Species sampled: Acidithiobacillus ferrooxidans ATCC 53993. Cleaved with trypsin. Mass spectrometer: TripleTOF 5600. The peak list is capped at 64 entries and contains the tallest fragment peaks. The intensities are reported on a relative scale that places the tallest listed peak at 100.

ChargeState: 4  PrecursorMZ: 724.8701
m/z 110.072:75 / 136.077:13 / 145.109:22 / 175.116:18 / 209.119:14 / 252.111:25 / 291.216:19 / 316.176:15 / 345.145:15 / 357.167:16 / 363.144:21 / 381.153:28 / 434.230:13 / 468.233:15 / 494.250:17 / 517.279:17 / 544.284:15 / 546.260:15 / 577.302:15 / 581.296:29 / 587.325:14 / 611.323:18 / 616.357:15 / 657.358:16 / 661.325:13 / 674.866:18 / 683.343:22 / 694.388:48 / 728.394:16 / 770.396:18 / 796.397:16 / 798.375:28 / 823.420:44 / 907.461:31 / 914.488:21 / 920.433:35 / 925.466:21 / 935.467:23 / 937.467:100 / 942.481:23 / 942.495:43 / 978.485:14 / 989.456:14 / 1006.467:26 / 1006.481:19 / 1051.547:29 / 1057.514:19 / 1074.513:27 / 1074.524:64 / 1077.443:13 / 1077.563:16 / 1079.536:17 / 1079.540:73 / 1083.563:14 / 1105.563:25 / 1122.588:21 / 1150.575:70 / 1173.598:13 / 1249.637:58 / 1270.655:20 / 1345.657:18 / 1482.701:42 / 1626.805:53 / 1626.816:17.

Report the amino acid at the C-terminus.
Arginine (R)

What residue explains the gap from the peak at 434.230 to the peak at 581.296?
Difference 147.066, in line with phenylalanine (F) (residue mass 147.068).

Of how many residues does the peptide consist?
The peptide is 23 residues long.

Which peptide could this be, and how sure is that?
[iTRAQ4plex]-HFDRLEHAVVYDPVHNELFTASR
Chance of being right: 0.99
Competing matches: nothing close

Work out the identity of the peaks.
937.467 [y8]; 110.072 [imm. H]; 1079.540 [b7]; 1150.575 [b8]; 1074.524 [y9]; 1249.637 [b9]; 694.388 [y6]; 823.420 [y7]; 942.495 [b6]; 920.433 [y8-NH3]; 1051.547 [a7]; 581.296 [y5]; 145.109 [tag ion]; 683.343 [b4-NH3]; 1122.588 [a8]; 914.488 [a6]; 925.466 [b6-NH3]; 1270.655 [y11]; 1057.514 [y9-NH3]; 175.116 [y1]; 674.866 [b10(2+)]; 1626.816 [b12]; 434.230 [y4]; 136.077 [imm. Y]; 1173.598 [y10]

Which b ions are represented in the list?
b6, b7, b8, b9, b10 and b12.

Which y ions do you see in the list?
y1, y4, y5, y6, y7, y8, y9, y10 and y11.